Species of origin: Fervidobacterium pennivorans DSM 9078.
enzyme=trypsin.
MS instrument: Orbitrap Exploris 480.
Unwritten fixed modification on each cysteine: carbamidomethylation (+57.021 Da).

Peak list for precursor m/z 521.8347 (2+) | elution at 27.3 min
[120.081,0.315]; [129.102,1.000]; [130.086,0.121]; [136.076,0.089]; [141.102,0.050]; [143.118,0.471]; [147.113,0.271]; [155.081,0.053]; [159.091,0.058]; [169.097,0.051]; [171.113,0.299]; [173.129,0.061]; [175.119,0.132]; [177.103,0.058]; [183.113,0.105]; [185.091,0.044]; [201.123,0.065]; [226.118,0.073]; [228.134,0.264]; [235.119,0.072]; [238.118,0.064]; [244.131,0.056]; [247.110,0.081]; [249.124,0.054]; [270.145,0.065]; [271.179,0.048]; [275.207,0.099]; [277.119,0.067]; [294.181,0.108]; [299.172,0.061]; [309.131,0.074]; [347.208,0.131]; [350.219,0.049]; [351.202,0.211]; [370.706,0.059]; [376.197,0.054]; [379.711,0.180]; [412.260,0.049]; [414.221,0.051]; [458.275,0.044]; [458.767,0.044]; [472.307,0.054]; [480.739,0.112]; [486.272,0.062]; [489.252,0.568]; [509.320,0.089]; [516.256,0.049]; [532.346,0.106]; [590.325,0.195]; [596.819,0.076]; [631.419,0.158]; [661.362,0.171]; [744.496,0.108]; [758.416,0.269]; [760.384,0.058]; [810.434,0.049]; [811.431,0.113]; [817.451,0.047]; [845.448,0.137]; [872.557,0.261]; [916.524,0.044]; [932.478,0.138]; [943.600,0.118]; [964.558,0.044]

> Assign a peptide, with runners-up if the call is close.
1) VAGAIVGSLKK (99%)

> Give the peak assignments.
129.102 [y1-18] | 130.086 [y1-17] | 143.118 [a2] | 147.113 [y1] | 171.113 [b2] | 226.118 [internal-VGS-18] | 228.134 [b3] | 244.131 [internal-VGS] | 271.179 [a4] | 275.207 [y2] | 299.172 [b4] | 412.260 [b5] | 472.307 [y10^2] | 532.346 [y5] | 631.419 [y6] | 744.496 [y7] | 872.557 [y9] | 943.600 [y10]

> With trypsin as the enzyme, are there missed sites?
1, located after K10.